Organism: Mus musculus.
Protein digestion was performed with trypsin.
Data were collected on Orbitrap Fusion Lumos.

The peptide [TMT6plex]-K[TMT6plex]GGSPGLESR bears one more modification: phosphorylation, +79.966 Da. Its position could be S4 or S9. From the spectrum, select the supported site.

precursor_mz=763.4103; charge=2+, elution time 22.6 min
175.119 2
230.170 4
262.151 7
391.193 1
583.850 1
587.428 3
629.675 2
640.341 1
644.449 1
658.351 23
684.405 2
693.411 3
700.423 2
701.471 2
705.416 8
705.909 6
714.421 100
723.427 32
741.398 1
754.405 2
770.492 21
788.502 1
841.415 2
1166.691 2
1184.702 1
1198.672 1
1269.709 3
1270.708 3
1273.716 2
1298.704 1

The assignment to S4 agrees with y2 at 262.151, y3 at 391.193 and y6 at 658.351, while the assignment to S9 does not. The site is S4, and the peptide is written [TMT6plex]-K[TMT6plex]GGS[Phospho]PGLESR.

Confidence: secure
Annotated peaks: {"175.119": "y1", "230.170": "intact tag", "262.151": "y2", "391.193": "y3", "583.850": "b8-98(2+)", "587.428": "b1", "640.341": "y6-18", "644.449": "b2", "658.351": "y6", "701.471": "b3", "714.421": "p-98(2+)", "754.405": "p-18(2+)", "770.492": "b4-98", "841.415": "y9-98", "1166.691": "b8-98"}